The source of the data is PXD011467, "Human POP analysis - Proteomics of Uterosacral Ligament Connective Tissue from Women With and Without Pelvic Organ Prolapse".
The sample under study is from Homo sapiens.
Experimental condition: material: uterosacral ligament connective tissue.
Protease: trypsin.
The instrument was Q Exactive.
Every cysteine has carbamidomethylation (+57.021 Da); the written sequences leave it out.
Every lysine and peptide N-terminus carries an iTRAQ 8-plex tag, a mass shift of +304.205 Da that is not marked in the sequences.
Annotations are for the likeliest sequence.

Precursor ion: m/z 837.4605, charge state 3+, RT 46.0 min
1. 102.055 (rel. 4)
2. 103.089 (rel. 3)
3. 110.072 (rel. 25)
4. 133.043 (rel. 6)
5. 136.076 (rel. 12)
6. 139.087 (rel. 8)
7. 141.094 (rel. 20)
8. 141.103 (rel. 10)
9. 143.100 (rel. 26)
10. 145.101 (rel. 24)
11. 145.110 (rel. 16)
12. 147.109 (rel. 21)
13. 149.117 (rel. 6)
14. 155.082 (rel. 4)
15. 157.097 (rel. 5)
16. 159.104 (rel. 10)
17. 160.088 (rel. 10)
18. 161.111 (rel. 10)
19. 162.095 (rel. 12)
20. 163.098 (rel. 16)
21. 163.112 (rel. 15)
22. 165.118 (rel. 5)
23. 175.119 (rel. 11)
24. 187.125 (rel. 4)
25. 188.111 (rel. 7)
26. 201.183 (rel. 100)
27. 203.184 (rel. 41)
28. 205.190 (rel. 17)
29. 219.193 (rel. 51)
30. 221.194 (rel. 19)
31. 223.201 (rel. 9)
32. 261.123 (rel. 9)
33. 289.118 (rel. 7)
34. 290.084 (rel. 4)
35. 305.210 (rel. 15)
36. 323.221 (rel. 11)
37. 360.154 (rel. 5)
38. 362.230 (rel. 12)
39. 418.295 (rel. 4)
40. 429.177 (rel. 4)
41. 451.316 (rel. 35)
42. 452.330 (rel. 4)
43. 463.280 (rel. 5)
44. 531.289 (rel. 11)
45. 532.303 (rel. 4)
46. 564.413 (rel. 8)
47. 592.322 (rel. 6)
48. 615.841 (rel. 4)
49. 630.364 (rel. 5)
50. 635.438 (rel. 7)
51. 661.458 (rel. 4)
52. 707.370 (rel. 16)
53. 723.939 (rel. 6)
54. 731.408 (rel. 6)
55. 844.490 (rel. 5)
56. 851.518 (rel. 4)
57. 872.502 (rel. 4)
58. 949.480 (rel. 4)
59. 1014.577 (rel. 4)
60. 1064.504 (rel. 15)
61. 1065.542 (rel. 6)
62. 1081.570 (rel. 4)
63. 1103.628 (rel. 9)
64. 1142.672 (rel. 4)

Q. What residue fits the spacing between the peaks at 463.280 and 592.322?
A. A residue mass of 129.043, that of glutamate (E), matches the observed gap of 129.042.

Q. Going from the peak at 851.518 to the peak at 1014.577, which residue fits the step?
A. The spacing of 163.059 matches tyrosine (Y), whose residue mass is 163.063.

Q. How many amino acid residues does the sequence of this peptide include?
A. 14 residues.

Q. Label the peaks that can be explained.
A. 102.055 Imm-E, 136.076 Imm-Y, 305.210 cleaved tag, 362.230 b1+, 451.316 y1+, 463.280 b2+, 592.322 b3+, 635.438 y3+, 723.939 y7++, 851.518 y5+, 949.480 b6+, 1014.577 y6+, 1064.504 b7+

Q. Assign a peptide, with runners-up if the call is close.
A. GTEDELDKYSEALK - firm

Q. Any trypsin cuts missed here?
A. The peptide has 1, after K8.

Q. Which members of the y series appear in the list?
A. y1, y3, y5, y6 and y7.